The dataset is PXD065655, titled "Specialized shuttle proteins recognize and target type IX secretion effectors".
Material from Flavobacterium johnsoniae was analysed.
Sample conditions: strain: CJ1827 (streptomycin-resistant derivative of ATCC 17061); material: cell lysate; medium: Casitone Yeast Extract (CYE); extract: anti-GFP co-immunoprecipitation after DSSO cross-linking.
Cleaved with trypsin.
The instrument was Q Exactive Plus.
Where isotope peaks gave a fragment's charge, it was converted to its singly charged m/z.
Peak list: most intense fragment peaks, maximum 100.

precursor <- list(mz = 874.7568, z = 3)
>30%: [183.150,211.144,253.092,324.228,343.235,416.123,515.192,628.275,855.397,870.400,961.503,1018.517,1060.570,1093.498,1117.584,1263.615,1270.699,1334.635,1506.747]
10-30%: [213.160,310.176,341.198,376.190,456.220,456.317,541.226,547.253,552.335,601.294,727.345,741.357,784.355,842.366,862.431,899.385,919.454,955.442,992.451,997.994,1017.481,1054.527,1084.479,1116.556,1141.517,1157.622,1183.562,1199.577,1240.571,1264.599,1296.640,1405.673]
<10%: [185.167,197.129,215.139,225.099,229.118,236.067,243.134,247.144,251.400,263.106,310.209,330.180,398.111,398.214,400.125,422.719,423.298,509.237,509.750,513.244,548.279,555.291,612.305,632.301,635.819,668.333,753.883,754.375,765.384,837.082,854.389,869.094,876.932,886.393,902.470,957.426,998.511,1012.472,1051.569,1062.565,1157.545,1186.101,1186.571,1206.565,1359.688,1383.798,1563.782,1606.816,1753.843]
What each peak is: 310.176 = y2; 855.397 = y7; 992.451 = y8; 1093.498 = y9; 547.253 = y9(2+); 1206.565 = y10; 1263.615 = y11; 632.301 = y11(2+); 1334.635 = y12; 1405.673 = y13; 876.932 = y16(2+); 997.994 = y18(2+); 1054.527 = y19(2+); 253.092 = b2; 416.123 = b3; 515.192 = b4; 628.275 = b5; 741.357 = b6; 870.400 = b7; 1017.481 = b8; 509.237 = b8(2+); 765.384 = b14(2+); 398.111 = b3-H2O; 1199.577 = b10-H2O; 225.099 = a2; 185.167 = int(VL-CO); 197.129 = int(IT-H2O); 213.160 = int(VL); 215.139 = int(IT); 243.134 = int(LE); 247.144 = int(FV); 263.106 = int(M[Dioxidation]V); 376.190 = int(M[Dioxidation]VL); 513.244 = int(HM[Dioxidation]VL)
Putative peptide: DHM[Dioxidation]VLLEFVTAAGITHGMDELYK
Confidence in the match: fairly confident, 90%
Modifications: dioxidation on M3
Elemental formula: C116H180N28O37S2
Precursor mass error: -0.8 ppm
Bonds covered: 15 of 22
Protein's organism: Aequorea victoria
Neutral mass: 2621.249 Da
Residues whose order the peaks leave open: D1-H2, V9-T10, G17-L21, Y22-K23